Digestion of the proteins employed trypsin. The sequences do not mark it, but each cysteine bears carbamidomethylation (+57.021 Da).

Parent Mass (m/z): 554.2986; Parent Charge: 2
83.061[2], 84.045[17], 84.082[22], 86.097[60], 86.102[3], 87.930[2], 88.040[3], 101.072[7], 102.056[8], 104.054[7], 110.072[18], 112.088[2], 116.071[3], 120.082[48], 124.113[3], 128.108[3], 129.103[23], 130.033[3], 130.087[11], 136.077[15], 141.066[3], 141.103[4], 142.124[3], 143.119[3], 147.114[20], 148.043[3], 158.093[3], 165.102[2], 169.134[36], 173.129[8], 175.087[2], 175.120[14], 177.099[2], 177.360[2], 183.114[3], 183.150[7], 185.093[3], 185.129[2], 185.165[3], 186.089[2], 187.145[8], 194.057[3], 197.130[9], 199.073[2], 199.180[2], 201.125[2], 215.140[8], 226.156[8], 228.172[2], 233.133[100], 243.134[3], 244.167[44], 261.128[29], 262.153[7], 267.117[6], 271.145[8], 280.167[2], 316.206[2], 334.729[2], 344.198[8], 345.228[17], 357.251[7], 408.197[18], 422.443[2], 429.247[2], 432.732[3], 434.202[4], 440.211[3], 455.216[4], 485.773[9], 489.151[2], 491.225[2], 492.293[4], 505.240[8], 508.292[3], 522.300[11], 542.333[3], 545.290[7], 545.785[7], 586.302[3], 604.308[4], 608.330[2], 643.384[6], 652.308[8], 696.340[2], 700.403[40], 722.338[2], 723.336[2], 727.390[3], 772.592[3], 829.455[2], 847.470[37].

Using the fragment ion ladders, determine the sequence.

Precursor at m/z 554.2986 and 2+, hence neutral mass 1106.583 Da.

y-ion series, C-terminus onward, starting at 19.018 (water plus a proton):
y1 147.114: +128.096 = K
y2 244.167: +97.053 = P
y3 357.251: +113.084 = L/I
y5 542.333: +185.082 = a gap that fits A + N, or G + Q (order open)
y6 643.384: +101.051 = T
y7 700.403: +57.019 = G
y8 847.470: +147.067 = F
From the last y ion to the whole peptide (MH+): 260.12 = a gap that fits L/I + M(+15.99), or P + Y (order open)

b-ion series, N-terminus onward, starting at 1.007 (a proton):
b2 261.128: +260.121 = a gap that fits L/I + M(+15.99), or P + Y (order open)
b3 408.197: +147.069 = F

Together the steps give [gap 260.121]FGT[gap 185.082]LPK, with each open stretch written as its mass. Any L could be I.

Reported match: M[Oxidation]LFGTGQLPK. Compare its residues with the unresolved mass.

Gap 260.121 -> M[Oxidation]L (260.119)
Gap 185.082 -> GQ (185.080)
Total: 1106.579 Da calculated, 1106.583 Da from the precursor.

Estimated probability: 0.99
Matched peaks:
147.114  y1
244.167  y2
357.251  y3
542.333  y5
643.384  y6
700.403  y7
847.470  y8
261.128  b2
408.197  b3
129.103  y1-H2O
130.087  y1-NH3
226.156  y2-H2O
829.455  y8-H2O
197.130  b2-CH4SO
344.198  b3-CH4SO
233.133  a2
522.300  precursor-CH4SO 2+
545.290  precursor-H2O 2+
545.785  precursor-NH3 2+
158.093  internal GQ-CO
186.089  internal GQ
84.045  imm(Q-NH3)
84.082  imm(K-NH3)
86.097  imm(L/I)
101.072  imm(Q)
104.054  imm(M)
120.082  imm(F)